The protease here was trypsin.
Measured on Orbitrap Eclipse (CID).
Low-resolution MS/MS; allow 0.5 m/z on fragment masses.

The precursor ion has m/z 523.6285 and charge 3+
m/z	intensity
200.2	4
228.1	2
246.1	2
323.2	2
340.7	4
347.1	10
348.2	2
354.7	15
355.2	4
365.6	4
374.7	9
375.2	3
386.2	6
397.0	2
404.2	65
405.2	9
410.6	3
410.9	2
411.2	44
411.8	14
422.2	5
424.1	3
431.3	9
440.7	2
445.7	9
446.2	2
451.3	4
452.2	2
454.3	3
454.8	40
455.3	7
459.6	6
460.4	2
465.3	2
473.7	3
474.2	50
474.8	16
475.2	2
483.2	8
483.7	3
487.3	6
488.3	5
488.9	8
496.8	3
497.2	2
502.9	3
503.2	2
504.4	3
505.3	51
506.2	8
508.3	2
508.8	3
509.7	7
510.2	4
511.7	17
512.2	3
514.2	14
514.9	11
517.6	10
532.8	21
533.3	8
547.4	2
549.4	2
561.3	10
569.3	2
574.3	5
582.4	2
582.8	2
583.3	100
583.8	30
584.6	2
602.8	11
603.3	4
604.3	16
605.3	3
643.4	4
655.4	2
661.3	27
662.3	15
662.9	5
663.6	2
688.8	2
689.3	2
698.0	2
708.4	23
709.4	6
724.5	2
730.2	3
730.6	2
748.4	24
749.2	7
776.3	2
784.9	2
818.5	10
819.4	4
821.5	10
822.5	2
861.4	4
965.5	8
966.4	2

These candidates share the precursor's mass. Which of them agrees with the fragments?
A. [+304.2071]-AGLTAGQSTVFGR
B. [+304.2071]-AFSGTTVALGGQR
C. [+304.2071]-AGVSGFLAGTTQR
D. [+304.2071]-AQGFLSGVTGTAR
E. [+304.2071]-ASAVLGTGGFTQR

Choice D ([+304.2071]-AQGFLSGVTGTAR). Matching b and y ions: 2 for A, 1 for B, 4 for C, 16 for D and 2 for E.

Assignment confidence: 0.99
Peak assignments: 246.1 is y2; 347.1 is y3; 354.7 is b4^2+; 374.7 is y8^2+; 386.2 is y4-H2O; 404.2 is y4; 405.2 is y4 M+1; 411.2 is b5^2+; 431.3 is y9^2+; 445.7 is b6-H2O^2+; 454.8 is b6^2+; 474.2 is b7-H2O^2+; 483.2 is b7^2+; 504.4 is b2; 505.3 is y5; 506.2 is y5 M+1; 517.6 is parent-H2O^3+; 532.8 is b8^2+; 561.3 is b3; 583.3 is b9^2+; 602.8 is b10-H2O^2+; 604.3 is y6; 605.3 is y6 M+1; 643.4 is y7-H2O; 661.3 is y7; 708.4 is b4; 709.4 is b4 M+1; 748.4 is y8; 749.2 is y8 M+1; 821.5 is b5; 822.5 is b5 M+1; 861.4 is y9; 965.5 is b7; 966.4 is b7 M+1